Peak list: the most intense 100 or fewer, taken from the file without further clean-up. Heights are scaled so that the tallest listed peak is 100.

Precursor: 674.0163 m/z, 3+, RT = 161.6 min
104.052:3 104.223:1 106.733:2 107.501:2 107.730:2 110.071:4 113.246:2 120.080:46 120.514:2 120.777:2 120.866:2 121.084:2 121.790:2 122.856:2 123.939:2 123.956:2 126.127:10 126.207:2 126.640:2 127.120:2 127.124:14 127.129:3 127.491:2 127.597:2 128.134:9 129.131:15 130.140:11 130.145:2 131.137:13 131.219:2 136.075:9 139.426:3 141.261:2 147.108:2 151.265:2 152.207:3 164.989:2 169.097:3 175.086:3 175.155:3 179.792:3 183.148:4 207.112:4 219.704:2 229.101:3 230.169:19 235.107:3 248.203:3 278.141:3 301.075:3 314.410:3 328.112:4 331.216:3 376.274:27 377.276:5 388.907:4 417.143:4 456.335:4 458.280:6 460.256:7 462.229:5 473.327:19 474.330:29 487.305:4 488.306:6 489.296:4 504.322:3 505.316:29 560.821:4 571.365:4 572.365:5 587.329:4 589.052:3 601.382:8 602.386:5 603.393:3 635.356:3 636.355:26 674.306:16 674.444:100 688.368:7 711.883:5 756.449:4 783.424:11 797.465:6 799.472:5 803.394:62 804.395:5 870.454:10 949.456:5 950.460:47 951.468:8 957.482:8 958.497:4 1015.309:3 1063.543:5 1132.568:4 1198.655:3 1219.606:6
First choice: (+229.16)-TEIDDFLSSFMEK(+229.16)
Confidence: almost certain
Modified residues: a TMT 6/10/11-plex tag on the N-terminus and a TMT 6/10/11-plex tag on K13
Molecular formula: C85[13C]8H144N16[15N]2O29S
Calculated mass: 2019.0276 Da
Mass error: -0.3 ppm
Matched intensity: 54%
Backbone bonds with an ion: 11 of 12
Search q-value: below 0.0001
From protein: VPS37 C-terminal domain-containing protein (VPS37A, A0ABI7YBA3)
Residues: 335-347
Organism: Felis catus
Measured neutral mass: 2019.027 Da
Residues whose order the peaks leave open: I3-D4
Peaks accounted for: 376.274 [y1], 505.316 [y2], 636.355 [y3], 783.424 [y4], 870.454 [y5], 957.482 [y6], 331.216 [b1], 460.256 [b2], 688.368 [b4], 803.394 [b5], 950.460 [b6], 1063.543 [b7], 487.305 [y2-H2O], 1132.568 [b8-H2O], 1219.606 [b9-H2O], 207.112 [internal-SF-CO], 235.107 [internal-SF], 104.052 [Imm-M], 120.080 [Imm-F], 230.169 [intact tag], 126.127 [reporter], 127.120 [reporter], 127.124 [reporter], 127.129 [reporter], 128.134 [reporter], 129.131 [reporter], 130.140 [reporter], 130.145 [reporter], 131.137 [reporter], 377.276 [y1 iso1], 804.395 [b5 iso1], 951.468 [b6 iso1]

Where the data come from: In terms of species, the sample is from Felis catus. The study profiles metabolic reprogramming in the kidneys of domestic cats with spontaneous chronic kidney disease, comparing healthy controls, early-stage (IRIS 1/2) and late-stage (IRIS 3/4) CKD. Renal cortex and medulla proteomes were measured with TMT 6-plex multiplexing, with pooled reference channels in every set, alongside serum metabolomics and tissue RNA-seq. The sample: material: kidney cortex. Peptides were generated by digestion with trypsin. Run on Orbitrap Fusion Lumos.